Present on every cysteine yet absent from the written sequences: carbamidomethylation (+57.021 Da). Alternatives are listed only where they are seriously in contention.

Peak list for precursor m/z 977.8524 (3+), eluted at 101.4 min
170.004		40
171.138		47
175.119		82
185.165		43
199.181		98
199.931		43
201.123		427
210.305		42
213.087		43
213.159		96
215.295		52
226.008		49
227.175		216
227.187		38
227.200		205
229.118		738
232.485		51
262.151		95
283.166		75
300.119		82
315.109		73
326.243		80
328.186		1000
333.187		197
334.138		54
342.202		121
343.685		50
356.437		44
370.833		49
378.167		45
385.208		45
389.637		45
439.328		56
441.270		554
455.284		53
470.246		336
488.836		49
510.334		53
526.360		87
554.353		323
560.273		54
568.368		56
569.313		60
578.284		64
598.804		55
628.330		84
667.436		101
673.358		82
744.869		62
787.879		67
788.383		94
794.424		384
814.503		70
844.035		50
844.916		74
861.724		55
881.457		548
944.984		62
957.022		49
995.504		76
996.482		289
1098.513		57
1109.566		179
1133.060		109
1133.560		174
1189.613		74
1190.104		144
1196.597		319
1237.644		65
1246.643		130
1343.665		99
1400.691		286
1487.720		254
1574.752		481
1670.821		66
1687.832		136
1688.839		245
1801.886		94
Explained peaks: 175.119 y1 +R | 262.151 y2 +S | 333.187 y3 +A | 470.246 y4 +H | 569.313 y5 +V | 794.424 y7 +PQ | 881.457 y8 +S | 996.482 y9 +D | 1109.566 y10 +L | 1196.597 y11 +S | 598.804 y11(2+) | 1343.665 y12 +F | 1400.691 y13 +G | 1487.720 y14 +S | 1574.752 y15 +S | 787.879 y15(2+) | 1687.832 y16 +L | 1133.060 y21(2+) | 229.118 b2 +DL | 328.186 b3 +V | 441.270 b4 +I | 554.353 b5 +L | 667.436 b6 +L | 814.503 b7 +F | 1670.821 y16-NH3 | 201.123 a2 | 526.360 a5 | 185.165 internal-LV-CO | 199.181 internal-IL-CO | 213.159 internal-LV | 227.175 internal-IL | 300.119 internal-DSP | 326.243 internal-LVI | 378.167 internal-FET | 439.328 internal-LVIL | 788.383 y15(2+) isotope | 1133.560 y21(2+) isotope | 1688.839 y16 isotope
Hits: {"DLVILLFETSLLSSGFSLDSPQVHASR": 0.99}
PTMs: none; Explained intensity: 76%; Bonds covered: 21 of 26

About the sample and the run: The sample is from Drosophila melanogaster. Ovaries lysed in SDS, acetone precipitated, urea denatured, reduced, alkylated, trypsin digested; biotinylated peptides enriched on streptavidin beads and eluted with acetonitrile/TFA; label-free LC-MS/MS on Orbitrap Eclipse. Sample details: material: ovary; extract: streptavidin-enriched biotinylated peptides. The enzyme used for digestion was trypsin. Spectra were recorded on Orbitrap Eclipse using HCD fragmentation.